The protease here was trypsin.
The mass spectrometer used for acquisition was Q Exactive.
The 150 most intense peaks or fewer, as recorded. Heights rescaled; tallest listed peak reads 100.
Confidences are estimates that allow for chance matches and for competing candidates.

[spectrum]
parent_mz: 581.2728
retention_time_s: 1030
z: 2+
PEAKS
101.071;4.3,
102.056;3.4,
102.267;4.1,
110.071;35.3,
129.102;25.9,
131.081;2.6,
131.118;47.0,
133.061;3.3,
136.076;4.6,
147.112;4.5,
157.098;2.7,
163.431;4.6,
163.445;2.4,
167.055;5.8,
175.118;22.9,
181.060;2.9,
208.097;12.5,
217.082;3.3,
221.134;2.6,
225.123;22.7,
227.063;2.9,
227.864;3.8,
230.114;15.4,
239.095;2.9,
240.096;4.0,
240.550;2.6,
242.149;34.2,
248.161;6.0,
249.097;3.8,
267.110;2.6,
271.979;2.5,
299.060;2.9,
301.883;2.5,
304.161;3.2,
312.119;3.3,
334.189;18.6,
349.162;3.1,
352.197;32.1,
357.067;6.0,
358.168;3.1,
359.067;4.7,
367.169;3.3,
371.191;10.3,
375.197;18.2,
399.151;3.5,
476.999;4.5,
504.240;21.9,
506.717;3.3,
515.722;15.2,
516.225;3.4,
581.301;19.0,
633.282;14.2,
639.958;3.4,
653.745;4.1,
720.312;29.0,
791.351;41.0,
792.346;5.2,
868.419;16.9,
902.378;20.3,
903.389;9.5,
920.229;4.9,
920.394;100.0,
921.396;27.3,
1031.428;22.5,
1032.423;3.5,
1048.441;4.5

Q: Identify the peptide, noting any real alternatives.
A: LQEASEEAER (confidence 99%)

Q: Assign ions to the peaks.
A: y(8)+ at 920.394, y(7)+ at 791.351, b(2)+ at 242.149, y(6)+ at 720.312, y(8)+ isotope at 921.396, y(1)+ at 175.118, b(2)-NH3+ at 225.123, y(9)-NH3+ at 1031.428, y(4)+ at 504.240, y(8)-H2O+ at 902.378, y(3)+ at 375.197, y(9)-H2O++ at 515.722, y(5)+ at 633.282, b(3)+ at 371.191, y(8)-H2O+ isotope at 903.389, y(9)+ at 1048.441, Imm-Q at 101.071, y(9)-NH3+ isotope at 1032.423, Imm-E at 102.056, y(9)-H2O++ isotope at 516.225, internal-SE at 217.082, y(2)+ at 304.161, y(3)-NH3+ at 358.168

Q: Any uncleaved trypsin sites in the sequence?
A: Zero missed sites.

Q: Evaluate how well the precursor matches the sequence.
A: Against the calculated m/z of 581.2727, the error is +0.1 ppm.

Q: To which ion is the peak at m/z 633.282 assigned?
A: m/z 633.282 is labelled y(5)+, which refers to the last 5 residues (EEAER), charge 1+.

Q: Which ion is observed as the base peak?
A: The ion at m/z 920.394 is y(8)+, corresponding to the last 8 residues (EASEEAER), charge 1+.